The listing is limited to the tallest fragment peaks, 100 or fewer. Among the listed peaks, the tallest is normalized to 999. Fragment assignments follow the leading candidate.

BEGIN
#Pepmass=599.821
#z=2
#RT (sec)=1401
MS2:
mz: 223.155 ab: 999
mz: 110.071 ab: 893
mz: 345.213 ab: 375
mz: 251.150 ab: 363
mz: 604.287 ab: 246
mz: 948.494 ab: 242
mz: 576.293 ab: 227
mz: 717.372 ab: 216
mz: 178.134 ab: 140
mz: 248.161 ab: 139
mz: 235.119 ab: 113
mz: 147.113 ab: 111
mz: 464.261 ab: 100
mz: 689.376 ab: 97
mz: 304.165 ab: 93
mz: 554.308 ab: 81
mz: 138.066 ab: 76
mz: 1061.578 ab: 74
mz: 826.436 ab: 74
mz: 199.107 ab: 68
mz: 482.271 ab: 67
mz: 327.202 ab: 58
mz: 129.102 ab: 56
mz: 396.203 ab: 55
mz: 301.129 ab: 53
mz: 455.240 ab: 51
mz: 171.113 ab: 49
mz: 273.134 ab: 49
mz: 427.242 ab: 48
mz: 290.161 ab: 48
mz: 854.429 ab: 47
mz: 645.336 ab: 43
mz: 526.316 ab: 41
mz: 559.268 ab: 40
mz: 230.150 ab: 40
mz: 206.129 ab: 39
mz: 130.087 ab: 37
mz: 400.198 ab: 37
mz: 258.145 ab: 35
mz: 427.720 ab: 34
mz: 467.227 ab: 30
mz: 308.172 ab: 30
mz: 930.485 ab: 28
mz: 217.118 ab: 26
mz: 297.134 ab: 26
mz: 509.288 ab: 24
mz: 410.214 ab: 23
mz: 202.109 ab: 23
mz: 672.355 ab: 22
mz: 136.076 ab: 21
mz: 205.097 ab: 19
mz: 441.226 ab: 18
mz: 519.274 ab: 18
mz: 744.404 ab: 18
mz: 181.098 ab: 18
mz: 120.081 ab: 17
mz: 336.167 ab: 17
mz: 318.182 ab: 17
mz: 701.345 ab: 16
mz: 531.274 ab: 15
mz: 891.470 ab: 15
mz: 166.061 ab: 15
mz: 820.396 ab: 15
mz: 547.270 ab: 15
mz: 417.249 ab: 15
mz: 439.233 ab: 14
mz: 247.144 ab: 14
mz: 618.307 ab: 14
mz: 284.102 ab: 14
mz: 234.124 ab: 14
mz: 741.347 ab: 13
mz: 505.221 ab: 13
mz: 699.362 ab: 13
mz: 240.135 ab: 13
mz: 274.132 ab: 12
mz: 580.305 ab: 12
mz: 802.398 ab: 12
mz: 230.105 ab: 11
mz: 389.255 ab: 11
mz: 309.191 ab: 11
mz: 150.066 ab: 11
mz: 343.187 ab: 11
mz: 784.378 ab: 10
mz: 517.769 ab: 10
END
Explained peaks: imm. H (110.07); imm. F (120.08); y1-H2O (129.10); y1-NH3 (130.09); imm. Y (136.08); y1 (147.11); internal IG (171.11); internal PT-H2O (181.10); internal PT (199.11); internal GF (205.10); a2 (223.16); y2-H2O (230.15); internal HP (235.12); internal FV (247.14); y2 (248.16); b2 (251.15); internal YH-CO (273.13); b3-H2O (290.16); internal YH (301.13); internal GFV (304.17); b3 (308.17); internal IGF (318.18); y3-H2O (327.20); internal HPT (336.17); y3 (345.21); internal VYH (400.20); internal IGFV (417.25); a4 (427.24); b7++ (427.72); b4 (455.24); y4-H2O (464.26); internal GFVY (467.23); y4 (482.27); b9-H2O++ (517.77); a5 (526.32); internal FVYH (547.27); b5 (554.31); y5 (645.34); a6 (689.38); b6-H2O (699.36); b6 (717.37); y6 (744.40); a7 (826.44); b7 (854.43); y7 (891.47); y8-H2O (930.49); y8 (948.49); y9 (1061.58)
Best hit: HIGFVYHPTK
Posterior probability: 0.99
Modifications: none | Intensity explained: 80% | Backbone bonds with an ion: 9 of 9 | Stretches of unproven order: none

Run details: The sample: run type: standard. Precursor fragmentation: HCD. The sample consists of synthetic peptides.